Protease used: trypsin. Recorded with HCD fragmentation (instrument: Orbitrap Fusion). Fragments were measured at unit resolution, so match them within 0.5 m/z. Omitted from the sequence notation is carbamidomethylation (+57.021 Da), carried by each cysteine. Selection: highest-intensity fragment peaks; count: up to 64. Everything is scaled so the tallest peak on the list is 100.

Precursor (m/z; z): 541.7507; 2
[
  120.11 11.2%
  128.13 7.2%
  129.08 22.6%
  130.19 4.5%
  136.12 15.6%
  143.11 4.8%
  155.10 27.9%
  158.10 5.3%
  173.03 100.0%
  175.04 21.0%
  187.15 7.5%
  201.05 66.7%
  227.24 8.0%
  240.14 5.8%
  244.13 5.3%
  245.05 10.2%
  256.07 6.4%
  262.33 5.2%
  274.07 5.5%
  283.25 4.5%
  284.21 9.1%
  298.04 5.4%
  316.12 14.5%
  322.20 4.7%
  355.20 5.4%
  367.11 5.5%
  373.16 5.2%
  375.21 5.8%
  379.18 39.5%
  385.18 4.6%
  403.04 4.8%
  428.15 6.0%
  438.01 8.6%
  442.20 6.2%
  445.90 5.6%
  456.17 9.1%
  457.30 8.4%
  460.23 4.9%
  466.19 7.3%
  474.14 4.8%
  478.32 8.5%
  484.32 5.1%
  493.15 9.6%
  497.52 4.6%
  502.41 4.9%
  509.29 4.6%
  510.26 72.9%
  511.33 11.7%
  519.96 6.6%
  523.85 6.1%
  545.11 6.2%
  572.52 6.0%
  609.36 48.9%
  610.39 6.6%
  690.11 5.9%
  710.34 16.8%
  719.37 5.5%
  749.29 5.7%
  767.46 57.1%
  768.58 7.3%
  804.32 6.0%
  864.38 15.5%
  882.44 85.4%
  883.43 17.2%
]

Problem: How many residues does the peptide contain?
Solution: The peptide is 10 residues long.

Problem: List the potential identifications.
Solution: AEDGTVMGFR (0.99)

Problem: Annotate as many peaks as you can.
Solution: Imm-F = 120.11 | y1-NH3 = 158.10 | a2 = 173.03 | y1 = 175.04 | b2 = 201.05 | b3-H2O = 298.04 | b3 = 316.12 | y2 = 322.20 | b4-H2O = 355.20 | b4 = 373.16 | y3 = 379.18 | b5-H2O = 456.17 | b5 = 474.14 | y4-NH3 = 493.15 | y4 = 510.26 | y4 M+1 = 511.33 | y5 = 609.36 | y5 M+1 = 610.39 | y6 = 710.34 | y7-H2O = 749.29 | y7 = 767.46 | y7 M+1 = 768.58 | y8-H2O = 864.38 | y8 = 882.44 | y8 M+1 = 883.43